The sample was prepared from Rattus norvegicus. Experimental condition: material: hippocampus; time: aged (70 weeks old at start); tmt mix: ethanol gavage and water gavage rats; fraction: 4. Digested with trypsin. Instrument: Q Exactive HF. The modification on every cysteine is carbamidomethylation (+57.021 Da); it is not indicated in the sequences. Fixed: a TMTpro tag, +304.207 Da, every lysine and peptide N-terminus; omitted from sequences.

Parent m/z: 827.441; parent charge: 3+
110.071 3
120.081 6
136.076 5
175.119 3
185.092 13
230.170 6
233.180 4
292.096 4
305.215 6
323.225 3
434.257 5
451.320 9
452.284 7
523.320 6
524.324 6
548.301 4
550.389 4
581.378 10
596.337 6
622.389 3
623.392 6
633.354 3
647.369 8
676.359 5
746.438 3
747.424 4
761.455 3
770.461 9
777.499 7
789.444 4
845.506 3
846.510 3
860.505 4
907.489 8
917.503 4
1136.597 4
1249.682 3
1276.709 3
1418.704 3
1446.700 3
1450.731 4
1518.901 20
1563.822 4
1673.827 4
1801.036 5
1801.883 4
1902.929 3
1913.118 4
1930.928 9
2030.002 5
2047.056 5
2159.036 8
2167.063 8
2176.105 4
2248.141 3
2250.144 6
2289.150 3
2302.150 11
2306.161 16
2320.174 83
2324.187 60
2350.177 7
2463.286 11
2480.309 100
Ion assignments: none made
Best candidate: unassigned
Measured neutral mass: 2479.301 Da